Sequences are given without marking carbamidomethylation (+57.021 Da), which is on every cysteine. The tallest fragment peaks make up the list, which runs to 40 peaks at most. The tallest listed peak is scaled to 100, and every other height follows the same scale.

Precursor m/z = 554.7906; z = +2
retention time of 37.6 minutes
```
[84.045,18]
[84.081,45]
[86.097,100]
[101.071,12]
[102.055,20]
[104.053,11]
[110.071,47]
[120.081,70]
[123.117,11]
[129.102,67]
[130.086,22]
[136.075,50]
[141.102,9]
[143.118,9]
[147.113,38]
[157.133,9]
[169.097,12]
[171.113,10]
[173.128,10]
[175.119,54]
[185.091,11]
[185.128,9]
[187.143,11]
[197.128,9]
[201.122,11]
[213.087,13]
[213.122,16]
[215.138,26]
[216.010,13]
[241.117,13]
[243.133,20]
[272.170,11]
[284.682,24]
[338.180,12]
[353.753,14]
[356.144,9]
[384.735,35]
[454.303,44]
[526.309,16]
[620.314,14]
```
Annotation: -
Assignment: no reliable match
Observed mass: 1107.567 Da

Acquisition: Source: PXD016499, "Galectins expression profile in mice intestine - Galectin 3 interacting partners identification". Taxonomy: Mus musculus. Recorded for this sample: strain: C57BL/6; material: jejunum enterocytes. Enzyme used for proteolysis: trypsin. The technique used to fragment the peptides was HCD.